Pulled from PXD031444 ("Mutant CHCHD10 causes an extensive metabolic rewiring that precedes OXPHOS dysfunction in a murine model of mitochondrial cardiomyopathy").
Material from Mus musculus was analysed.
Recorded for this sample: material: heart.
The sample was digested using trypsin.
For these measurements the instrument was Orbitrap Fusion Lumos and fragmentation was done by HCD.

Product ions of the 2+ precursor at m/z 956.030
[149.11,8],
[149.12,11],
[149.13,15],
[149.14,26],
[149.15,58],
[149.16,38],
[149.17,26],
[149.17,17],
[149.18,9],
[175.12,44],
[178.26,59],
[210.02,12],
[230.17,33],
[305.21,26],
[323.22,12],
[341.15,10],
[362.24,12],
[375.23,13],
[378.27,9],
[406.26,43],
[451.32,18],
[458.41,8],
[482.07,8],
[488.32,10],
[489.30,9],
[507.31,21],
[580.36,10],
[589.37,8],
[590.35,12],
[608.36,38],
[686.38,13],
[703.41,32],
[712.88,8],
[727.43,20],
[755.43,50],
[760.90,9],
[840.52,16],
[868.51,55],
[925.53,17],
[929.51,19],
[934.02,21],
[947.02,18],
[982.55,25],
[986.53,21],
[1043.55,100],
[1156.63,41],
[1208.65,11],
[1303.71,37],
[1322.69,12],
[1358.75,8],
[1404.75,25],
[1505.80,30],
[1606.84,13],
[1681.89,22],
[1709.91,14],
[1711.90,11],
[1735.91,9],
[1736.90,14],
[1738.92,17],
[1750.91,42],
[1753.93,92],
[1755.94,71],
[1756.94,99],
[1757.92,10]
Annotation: y1 +R = 175.12, y3 +SL = 375.23, y4 +L = 488.32, y5 +T = 589.37, y6 +N = 703.41, y8 +PE = 929.51, y9 +G = 986.53, y10 +G = 1043.55, y11 +I = 1156.63, y12 +F = 1303.71, y13 +T = 1404.75, y14 +T = 1505.80, b1 +(tmtpro)-T = 406.26, b2 +T = 507.31, b3 +T = 608.36, b4 +F = 755.43, b5 +I = 868.51, b6 +G = 925.53, b7 +G = 982.55, b9 +PE = 1208.65, b10 +N = 1322.69, y6-NH3 = 686.38, b2-H2O = 489.30, b3-H2O = 590.35, b13-NH3 = 1606.84, a1 = 378.27, a3 = 580.36, a4 = 727.43, a5 = 840.52, prec-H2O++ = 947.02, internal-PEN = 341.15, tag ion = 305.21
Sequence: (tmtpro)-TTTFIGGPENTLSLR
P(correct): 99%
PTMs: a TMTpro tag on the N-terminus | Elemental formula: C78[13C]7H140N20[15N]2O27 | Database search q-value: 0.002 | From protein: 2-oxoglutarate dehydrogenase-like, mitochondrial (Ogdhl, E9Q7L0) | Residues: 196-210 | Taxon: Mus musculus | Neutral mass: 1910.045 Da | Peptide ends: one end was not made by the enzyme | Order taken from the database: P8-E9, S13-L14